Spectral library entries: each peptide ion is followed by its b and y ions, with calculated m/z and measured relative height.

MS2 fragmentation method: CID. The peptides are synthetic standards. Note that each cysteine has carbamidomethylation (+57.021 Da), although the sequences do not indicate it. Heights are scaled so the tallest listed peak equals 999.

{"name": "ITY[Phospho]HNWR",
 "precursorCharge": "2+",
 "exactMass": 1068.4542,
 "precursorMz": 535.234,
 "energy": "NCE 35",
 "peak_list": [[175.119, 40, "y1"], [215.139, 50, "b2"], [306.654, 20, "y4^2"], [361.198, 150, "y2"], [428.169, 579, "y5^2"], [458.169, 50, "b3"], [475.241, 220, "y3"], [478.692, 999, "y6^2"], [595.228, 60, "b4"], [612.300, 250, "y4"], [709.271, 100, "b5"], [855.330, 380, "y5"], [895.350, 70, "b6"], [956.377, 120, "y6"]]}

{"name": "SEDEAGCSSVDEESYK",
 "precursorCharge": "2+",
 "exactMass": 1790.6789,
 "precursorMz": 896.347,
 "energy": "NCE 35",
 "peak_list": [[310.176, 83, "y2"], [332.109, 83, "b3"], [397.208, 250, "y3"], [461.151, 139, "b4"], [478.714, 83, "y8^2"], [522.230, 194, "y9^2"], [526.251, 111, "y4"], [532.189, 166, "b5"], [589.210, 55, "b6"], [630.756, 83, "y11^2"], [655.293, 278, "y5"], [666.275, 111, "y12^2"], [749.241, 389, "b7"], [770.320, 777, "y6"], [788.309, 500, "y14^2"], [836.273, 111, "b8"], [852.831, 361, "y15^2"], [869.389, 278, "y7"], [923.305, 55, "b9"], [956.421, 389, "y8"], [1022.373, 222, "b10"], [1043.453, 749, "y9"], [1137.400, 83, "b11"], [1203.483, 305, "y10"], [1260.505, 999, "y11"], [1266.443, 111, "b12"], [1331.542, 333, "y12"], [1395.485, 166, "b13"], [1460.585, 111, "y13"], [1482.517, 28, "b14"], [1575.612, 55, "y14"]]}

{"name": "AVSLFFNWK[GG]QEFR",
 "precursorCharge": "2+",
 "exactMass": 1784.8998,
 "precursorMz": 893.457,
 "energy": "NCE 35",
 "peak_list": [[258.145, 20, "b3"], [322.187, 270, "y2"], [371.229, 40, "b4"], [451.230, 260, "y3"], [504.257, 20, "y6^2"], [518.297, 110, "b5"], [561.278, 120, "y7^2"], [579.289, 769, "y4"], [634.812, 60, "y8^2"], [665.366, 100, "b6"], [708.346, 370, "y9^2"], [732.867, 10, "b11^2"], [764.888, 390, "y10^2"], [779.409, 70, "b7"], [806.401, 10, "b12^2"], [808.404, 919, "y11^2"], [821.426, 809, "y5"], [857.939, 60, "y12^2"], [965.488, 180, "b8"], [1007.506, 669, "y6"], [1121.549, 939, "y7"], [1207.626, 250, "b9"], [1268.617, 999, "y8"], [1335.684, 130, "b10"], [1415.686, 440, "y9"], [1464.727, 170, "b11"], [1528.770, 10, "y10"], [1611.795, 150, "b12"], [1615.802, 30, "y11"]]}

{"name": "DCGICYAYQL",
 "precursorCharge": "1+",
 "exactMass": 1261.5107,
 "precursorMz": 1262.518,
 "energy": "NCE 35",
 "peak_list": [[446.170, 10, "b4"], [606.201, 20, "b5"], [657.324, 50, "y5"], [769.264, 190, "b6"], [817.355, 140, "y6"], [840.302, 519, "b7"], [930.439, 10, "y7"], [987.460, 40, "y8"], [1003.365, 999, "b8"], [1131.423, 939, "b9"], [1147.491, 30, "y9"]]}

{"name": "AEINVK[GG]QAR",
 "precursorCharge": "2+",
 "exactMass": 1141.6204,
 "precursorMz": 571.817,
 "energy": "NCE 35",
 "peak_list": [[175.119, 50, "y1"], [201.087, 110, "b2"], [246.156, 80, "y2"], [314.171, 70, "b3"], [358.214, 40, "y5^2"], [374.215, 280, "y3"], [415.236, 120, "y6^2"], [428.214, 70, "b4"], [449.243, 20, "b7^2"], [471.778, 999, "y7^2"], [527.282, 240, "b5"], [536.299, 60, "y8^2"], [616.353, 609, "y4"], [715.421, 230, "y5"], [769.420, 110, "b6"], [829.464, 390, "y6"], [897.479, 60, "b7"], [942.548, 110, "y7"], [968.516, 90, "b8"]]}

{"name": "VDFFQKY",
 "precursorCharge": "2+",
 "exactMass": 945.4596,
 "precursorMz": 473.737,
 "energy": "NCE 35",
 "peak_list": [[182.081, 210, "y1"], [215.103, 400, "b2"], [293.155, 20, "y4^2"], [310.176, 140, "y2"], [362.171, 180, "b3"], [366.689, 180, "y5^2"], [383.200, 50, "b6^2"], [424.203, 10, "y6^2"], [438.235, 200, "y3"], [509.239, 60, "b4"], [585.303, 410, "y4"], [637.298, 170, "b5"], [732.372, 999, "y5"], [765.393, 250, "b6"], [847.398, 170, "y6"]]}